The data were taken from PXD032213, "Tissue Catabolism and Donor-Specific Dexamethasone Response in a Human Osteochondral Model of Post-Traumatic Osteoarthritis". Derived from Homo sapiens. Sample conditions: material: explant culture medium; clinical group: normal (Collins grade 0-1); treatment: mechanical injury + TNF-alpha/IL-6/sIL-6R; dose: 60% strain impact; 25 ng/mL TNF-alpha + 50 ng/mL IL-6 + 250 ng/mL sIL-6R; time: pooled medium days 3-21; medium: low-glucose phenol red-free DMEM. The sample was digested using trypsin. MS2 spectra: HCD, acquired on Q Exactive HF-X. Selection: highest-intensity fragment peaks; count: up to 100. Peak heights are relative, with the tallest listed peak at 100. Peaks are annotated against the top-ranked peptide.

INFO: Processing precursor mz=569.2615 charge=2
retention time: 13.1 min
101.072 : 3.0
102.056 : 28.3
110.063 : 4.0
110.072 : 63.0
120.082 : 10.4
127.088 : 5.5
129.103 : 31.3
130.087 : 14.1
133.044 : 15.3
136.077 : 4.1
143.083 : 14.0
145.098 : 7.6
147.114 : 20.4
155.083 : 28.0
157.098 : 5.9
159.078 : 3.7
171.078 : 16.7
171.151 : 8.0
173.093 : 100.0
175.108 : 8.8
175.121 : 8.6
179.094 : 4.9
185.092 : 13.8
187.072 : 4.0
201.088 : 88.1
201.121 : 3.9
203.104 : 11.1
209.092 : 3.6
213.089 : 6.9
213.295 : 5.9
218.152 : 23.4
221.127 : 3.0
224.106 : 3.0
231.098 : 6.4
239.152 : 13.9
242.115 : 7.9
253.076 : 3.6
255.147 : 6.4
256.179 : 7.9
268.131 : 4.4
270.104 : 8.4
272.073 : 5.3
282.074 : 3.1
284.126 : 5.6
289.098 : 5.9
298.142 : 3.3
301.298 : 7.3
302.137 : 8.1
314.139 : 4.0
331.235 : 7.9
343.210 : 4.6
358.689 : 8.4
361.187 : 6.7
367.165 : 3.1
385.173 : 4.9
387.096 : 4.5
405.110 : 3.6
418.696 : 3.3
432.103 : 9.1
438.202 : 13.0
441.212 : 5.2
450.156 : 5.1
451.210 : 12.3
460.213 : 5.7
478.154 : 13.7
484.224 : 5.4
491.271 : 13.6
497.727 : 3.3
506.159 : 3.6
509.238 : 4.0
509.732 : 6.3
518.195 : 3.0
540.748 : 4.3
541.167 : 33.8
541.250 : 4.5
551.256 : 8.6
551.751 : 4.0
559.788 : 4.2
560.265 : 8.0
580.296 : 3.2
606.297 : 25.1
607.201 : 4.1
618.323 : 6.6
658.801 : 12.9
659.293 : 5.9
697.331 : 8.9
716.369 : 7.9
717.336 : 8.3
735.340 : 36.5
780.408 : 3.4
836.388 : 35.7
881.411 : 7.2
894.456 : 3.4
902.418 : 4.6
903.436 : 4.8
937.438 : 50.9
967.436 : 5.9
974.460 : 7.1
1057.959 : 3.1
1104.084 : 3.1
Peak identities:
102.056 → E immonium
129.103 → y1-H2O
130.087 → y1-NH3
133.044 → C(cam) immonium
147.114 → y1
173.093 → a2
201.088 → b2
218.152 → y2
284.126 → b3-H2O
302.137 → b3
331.235 → y3
385.173 → b4-H2O
405.110 → int(EDC(cam))
418.696 → y7++
460.213 → y8-H2O++
491.271 → y4
506.159 → int(TEDC(cam))
518.195 → int(EDC(cam)I)
606.297 → y5
735.340 → y6
836.388 → y7
937.438 → y8
Ranking:
- AETTEDC(cam)IAK, probability 0.99
Modified residues: carbamidomethylation on C7
Elemental formula: C45H76N12O20S
Monoisotopic mass: 1136.5020 Da
Backbone bonds with an ion: 8 of 9
Species: Homo sapiens